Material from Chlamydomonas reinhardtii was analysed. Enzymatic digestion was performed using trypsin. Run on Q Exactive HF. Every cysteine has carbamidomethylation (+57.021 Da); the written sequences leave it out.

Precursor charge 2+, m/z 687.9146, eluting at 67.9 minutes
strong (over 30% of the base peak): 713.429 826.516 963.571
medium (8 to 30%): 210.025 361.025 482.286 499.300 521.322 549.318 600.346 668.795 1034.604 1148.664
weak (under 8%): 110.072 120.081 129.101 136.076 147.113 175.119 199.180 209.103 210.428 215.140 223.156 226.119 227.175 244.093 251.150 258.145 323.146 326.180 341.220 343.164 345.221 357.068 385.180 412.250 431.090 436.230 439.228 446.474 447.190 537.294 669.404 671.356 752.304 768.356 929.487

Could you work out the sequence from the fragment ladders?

The precursor is at m/z 687.9146, its charge is 2+, and its neutral mass is 1373.815 Da.

y ions in order from the C-terminus, measured from water plus a proton (19.018):
y1 175.119: +156.101 = R
y3 345.221: +170.102 = a gap that could be A + V, or G + L/I
y5 499.300: +154.079 = a gap that could be G + P
y6 600.346: +101.046 = T
y7 713.429: +113.083 = L/I
y8 826.516: +113.087 = L/I
y9 963.571: +137.055 = H
y10 1034.604: +71.033 = A
y11 1148.664: +114.060 = N
Step from the last y ion to MH+: 226.16 = a mass that would fit L/I + L/I

From the N-terminus, the b series, with one proton (1.007) as its origin:
b2 227.175: +226.168 = a mass that would fit L/I + L/I
b3 341.220: +114.045 = N
b4 412.250: +71.030 = A
b5 549.318: +137.068 = H

The steps fix <226.168>NAHLLT<154.079><170.102>R, where a mass stands for residues that they leave open. Any L could be I.

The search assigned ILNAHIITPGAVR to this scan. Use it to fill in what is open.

226.168: IL, 226.168 by calculation
154.079: PG, 154.074 by calculation
170.102: AV, 170.106 by calculation
Whole peptide: calculated 1373.814 Da, measured 1373.815.

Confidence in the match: very high, 99%
Fragment ions:
mz,ion
175.119,y1
345.221,y3
499.300,y5
600.346,y6
713.429,y7
826.516,y8
963.571,y9
482.286,y9²⁺
1034.604,y10
1148.664,y11
227.175,b2
341.220,b3
412.250,b4
549.318,b5
199.180,a2
521.322,a5
209.103,int AH
215.140,int IT
223.156,int HI-CO
226.119,int PGA
251.150,int HI
323.146,int NAH
436.230,int LNAH
110.072,H immonium